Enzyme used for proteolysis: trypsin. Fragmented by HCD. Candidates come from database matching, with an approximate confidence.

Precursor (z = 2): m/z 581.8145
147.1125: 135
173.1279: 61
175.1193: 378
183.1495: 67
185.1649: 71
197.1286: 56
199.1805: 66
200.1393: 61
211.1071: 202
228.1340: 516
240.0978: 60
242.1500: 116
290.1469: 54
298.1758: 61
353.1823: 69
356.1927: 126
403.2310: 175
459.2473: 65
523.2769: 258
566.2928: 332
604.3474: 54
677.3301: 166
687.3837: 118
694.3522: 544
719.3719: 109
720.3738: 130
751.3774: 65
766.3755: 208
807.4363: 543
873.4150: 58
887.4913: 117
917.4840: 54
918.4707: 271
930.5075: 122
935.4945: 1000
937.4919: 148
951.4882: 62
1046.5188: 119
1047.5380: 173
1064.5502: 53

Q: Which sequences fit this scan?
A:
1. VQQIQYLDR (prob. 99%)

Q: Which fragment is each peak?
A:
175.1193 y1
290.1469 y2
403.2310 y3
566.2928 y4
694.3522 y5
807.4363 y6
935.4945 y7
228.1340 b2
356.1927 b3
677.3301 y5-NH3
917.4840 y7-H2O
918.4707 y7-NH3
459.2473 y7-H2O^2
1046.5188 y8-NH3
523.2769 y8-H2O^2
211.1071 b2-NH3
200.1393 a2
242.1500 internal-QI

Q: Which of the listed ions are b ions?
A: b2 and b3.

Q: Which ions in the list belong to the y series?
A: y1, y2, y3, y4, y5, y6 and y7.

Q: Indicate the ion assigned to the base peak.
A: m/z 935.4945, ion y7, the last 7 residues (QIQYLDR), charge 1+.